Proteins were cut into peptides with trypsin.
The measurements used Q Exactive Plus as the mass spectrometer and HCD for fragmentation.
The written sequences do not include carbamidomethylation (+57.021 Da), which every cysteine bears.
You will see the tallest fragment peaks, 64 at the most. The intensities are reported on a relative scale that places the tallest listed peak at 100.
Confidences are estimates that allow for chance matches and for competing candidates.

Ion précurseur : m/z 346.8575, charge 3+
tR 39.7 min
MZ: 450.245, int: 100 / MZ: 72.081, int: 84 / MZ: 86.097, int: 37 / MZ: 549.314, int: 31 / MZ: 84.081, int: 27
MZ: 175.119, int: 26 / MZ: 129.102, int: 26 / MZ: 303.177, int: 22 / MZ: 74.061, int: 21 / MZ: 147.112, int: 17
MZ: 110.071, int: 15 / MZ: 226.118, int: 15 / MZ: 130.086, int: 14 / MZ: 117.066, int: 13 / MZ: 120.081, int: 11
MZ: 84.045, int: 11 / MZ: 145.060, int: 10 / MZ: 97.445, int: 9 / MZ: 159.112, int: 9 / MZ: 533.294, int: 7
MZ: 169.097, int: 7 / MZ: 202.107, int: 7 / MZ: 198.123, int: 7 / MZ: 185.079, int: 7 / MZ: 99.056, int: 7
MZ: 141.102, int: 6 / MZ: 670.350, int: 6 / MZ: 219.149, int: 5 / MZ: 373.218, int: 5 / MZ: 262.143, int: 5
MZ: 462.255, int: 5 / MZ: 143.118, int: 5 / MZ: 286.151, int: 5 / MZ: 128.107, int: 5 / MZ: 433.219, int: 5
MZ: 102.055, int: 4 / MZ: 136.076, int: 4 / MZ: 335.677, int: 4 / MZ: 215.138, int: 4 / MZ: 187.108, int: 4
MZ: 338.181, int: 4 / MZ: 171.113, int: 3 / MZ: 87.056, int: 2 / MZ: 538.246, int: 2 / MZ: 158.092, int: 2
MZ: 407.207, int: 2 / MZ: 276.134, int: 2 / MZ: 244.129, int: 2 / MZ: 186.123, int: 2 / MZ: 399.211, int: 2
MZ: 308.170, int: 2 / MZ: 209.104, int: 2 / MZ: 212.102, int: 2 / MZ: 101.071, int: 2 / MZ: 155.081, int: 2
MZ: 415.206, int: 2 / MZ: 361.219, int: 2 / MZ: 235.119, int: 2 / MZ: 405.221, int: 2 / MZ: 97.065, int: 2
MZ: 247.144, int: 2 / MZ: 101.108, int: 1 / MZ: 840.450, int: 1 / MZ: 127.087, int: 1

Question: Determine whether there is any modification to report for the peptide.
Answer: No, none.

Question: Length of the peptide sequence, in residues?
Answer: It contains 10 residues.

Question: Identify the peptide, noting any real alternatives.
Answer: TPAVHASLDK
Probability correct: 99%
Close rivals: -

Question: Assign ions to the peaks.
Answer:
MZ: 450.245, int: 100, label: unassigned / MZ: 72.081, int: 84, label: immonium V / MZ: 86.097, int: 37, label: immonium L/I / MZ: 549.314, int: 31, label: unassigned / MZ: 84.081, int: 27, label: immonium K-NH3
MZ: 175.119, int: 26, label: unassigned / MZ: 129.102, int: 26, label: y1-H2O / MZ: 303.177, int: 22, label: unassigned / MZ: 74.061, int: 21, label: y1^2 / MZ: 147.112, int: 17, label: y1
MZ: 110.071, int: 15, label: immonium H / MZ: 226.118, int: 15, label: unassigned / MZ: 130.086, int: 14, label: y1-NH3 / MZ: 117.066, int: 13, label: unassigned / MZ: 120.081, int: 11, label: unassigned
MZ: 84.045, int: 11, label: unassigned / MZ: 145.060, int: 10, label: unassigned / MZ: 97.445, int: 9, label: unassigned / MZ: 159.112, int: 9, label: unassigned / MZ: 533.294, int: 7, label: y5
MZ: 169.097, int: 7, label: unassigned / MZ: 202.107, int: 7, label: unassigned / MZ: 198.123, int: 7, label: unassigned / MZ: 185.079, int: 7, label: unassigned / MZ: 99.056, int: 7, label: unassigned
MZ: 141.102, int: 6, label: unassigned / MZ: 670.350, int: 6, label: y6 / MZ: 219.149, int: 5, label: unassigned / MZ: 373.218, int: 5, label: unassigned / MZ: 262.143, int: 5, label: y2
MZ: 462.255, int: 5, label: y4 / MZ: 143.118, int: 5, label: unassigned / MZ: 286.151, int: 5, label: unassigned / MZ: 128.107, int: 5, label: unassigned / MZ: 433.219, int: 5, label: unassigned
MZ: 102.055, int: 4, label: unassigned / MZ: 136.076, int: 4, label: unassigned / MZ: 335.677, int: 4, label: y6^2 / MZ: 215.138, int: 4, label: unassigned / MZ: 187.108, int: 4, label: unassigned
MZ: 338.181, int: 4, label: unassigned / MZ: 171.113, int: 3, label: a2 / MZ: 87.056, int: 2, label: unassigned / MZ: 538.246, int: 2, label: unassigned / MZ: 158.092, int: 2, label: unassigned
MZ: 407.207, int: 2, label: unassigned / MZ: 276.134, int: 2, label: unassigned / MZ: 244.129, int: 2, label: y2-H2O / MZ: 186.123, int: 2, label: unassigned / MZ: 399.211, int: 2, label: unassigned
MZ: 308.170, int: 2, label: internal-AVH / MZ: 209.104, int: 2, label: unassigned / MZ: 212.102, int: 2, label: unassigned / MZ: 101.071, int: 2, label: unassigned / MZ: 155.081, int: 2, label: unassigned
MZ: 415.206, int: 2, label: unassigned / MZ: 361.219, int: 2, label: unassigned / MZ: 235.119, int: 2, label: unassigned / MZ: 405.221, int: 2, label: internal-PAVH / MZ: 97.065, int: 2, label: unassigned
MZ: 247.144, int: 2, label: unassigned / MZ: 101.108, int: 1, label: immonium K / MZ: 840.450, int: 1, label: y8 / MZ: 127.087, int: 1, label: unassigned